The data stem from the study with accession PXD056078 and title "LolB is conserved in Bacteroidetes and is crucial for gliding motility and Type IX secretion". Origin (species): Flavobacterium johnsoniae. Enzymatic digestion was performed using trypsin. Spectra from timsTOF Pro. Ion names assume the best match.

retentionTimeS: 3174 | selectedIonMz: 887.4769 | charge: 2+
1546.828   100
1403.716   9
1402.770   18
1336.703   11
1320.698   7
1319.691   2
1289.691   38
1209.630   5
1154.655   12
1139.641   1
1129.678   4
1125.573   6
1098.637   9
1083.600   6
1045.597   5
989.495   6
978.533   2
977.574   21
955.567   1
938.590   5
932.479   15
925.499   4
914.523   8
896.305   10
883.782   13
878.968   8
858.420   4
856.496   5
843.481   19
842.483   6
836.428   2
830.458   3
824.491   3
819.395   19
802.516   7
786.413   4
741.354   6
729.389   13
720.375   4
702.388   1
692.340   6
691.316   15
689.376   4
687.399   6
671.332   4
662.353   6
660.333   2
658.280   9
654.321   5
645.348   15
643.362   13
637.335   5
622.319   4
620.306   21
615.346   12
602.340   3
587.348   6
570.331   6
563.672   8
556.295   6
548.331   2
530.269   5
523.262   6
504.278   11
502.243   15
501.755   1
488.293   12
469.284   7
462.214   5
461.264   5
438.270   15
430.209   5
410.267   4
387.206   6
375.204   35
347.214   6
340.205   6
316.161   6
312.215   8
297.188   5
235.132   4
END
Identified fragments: 620.306 [y5], 819.395 [y7], 932.479 [y8], 1336.703 [y11], 1546.828 [y13], 830.458 [y14(2+)], 438.270 [b5], 729.389 [b7], 842.483 [b8], 955.567 [b9], 1083.600 [b10], 1154.655 [b11], 660.333 [y11-NH3(2+)], 878.968 [precursor-NH3(2+)], 430.209 [int APNF], 615.346 [int PIQYI]
Peptide: GGLPIQYIIQAPNFDK, very high, 99%
Modifications: none
Chemical formula: C83H128N20O23
Intensity explained: 33%
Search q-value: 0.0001